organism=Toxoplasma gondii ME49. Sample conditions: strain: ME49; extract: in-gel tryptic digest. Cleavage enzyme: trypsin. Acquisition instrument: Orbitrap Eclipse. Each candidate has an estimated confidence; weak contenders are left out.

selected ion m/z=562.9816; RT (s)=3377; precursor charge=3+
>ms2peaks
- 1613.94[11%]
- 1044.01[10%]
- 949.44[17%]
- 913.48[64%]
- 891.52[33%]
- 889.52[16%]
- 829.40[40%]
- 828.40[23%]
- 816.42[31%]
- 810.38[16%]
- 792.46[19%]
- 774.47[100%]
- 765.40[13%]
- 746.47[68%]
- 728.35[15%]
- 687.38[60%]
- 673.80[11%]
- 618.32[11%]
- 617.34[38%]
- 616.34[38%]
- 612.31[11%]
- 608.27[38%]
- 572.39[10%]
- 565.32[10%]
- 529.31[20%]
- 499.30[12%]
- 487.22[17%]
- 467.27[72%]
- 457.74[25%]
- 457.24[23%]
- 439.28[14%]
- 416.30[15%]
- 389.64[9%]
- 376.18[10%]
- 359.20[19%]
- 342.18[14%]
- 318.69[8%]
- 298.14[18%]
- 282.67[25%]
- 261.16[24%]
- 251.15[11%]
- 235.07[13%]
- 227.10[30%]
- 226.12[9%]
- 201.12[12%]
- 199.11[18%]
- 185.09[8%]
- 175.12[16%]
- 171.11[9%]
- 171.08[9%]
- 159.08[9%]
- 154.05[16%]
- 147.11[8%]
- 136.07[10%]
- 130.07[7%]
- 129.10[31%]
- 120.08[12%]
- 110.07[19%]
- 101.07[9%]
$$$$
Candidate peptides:
  RPNVPPLPEASGLPSR | 0.99
PTMs: none; Protein match: Polo kinase (TGME49_252500, S8F7N5); Taxon: Toxoplasma gondii; Neutral mass: 1685.923 Da
Peak labels:
175.12	y1
282.67	b5++
298.14	int. PEA
342.18	y3-NH3
359.20	y3
439.28	a4
457.24	y9++
457.74	y9++ M+1
467.27	b4
529.31	y5
616.34	y6
687.38	y7
746.47	a7
774.47	b7
816.42	y8
913.48	y9